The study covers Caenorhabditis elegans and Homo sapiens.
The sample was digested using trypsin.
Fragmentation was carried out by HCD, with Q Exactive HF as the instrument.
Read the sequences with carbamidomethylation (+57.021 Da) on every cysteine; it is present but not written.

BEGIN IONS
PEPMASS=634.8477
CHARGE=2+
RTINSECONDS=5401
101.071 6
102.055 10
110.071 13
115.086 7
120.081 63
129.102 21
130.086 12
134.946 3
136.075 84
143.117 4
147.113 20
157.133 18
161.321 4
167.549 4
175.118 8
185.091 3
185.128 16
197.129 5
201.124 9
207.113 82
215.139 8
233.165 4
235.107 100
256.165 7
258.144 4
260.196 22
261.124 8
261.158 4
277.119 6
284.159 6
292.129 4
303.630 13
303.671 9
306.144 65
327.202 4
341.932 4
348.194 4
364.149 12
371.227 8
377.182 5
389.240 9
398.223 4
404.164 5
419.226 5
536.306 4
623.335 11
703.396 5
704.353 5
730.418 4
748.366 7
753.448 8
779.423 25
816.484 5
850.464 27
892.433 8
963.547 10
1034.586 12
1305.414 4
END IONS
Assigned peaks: b2 (235.107); immonium Y (136.075); a2 (207.113); b3 (306.144); immonium F (120.081); y8 (850.464); y7 (779.423); y2 (260.196); y1-H2O (129.102); y1 (147.113); AL-CO internal (157.133); AL internal (185.128); SFE internal (364.149); y1-NH3 (130.086); y10 (1034.586); y5 (623.335); y9 (963.547); immonium E (102.055); y3 (389.240); y3-H2O (371.227); ALA internal (256.165); FE internal (277.119); b4 (419.226); y4 (536.306)
Proposed sequence: AYALAGVSFEIK (very high)
Chemical formula: C60H93N13O17
Explained intensity: 77%
Bonds covered: 9 of 11
Measured neutral mass: 1267.681 Da
Order not fixed by the main ion series: A1-Y2, G6-V7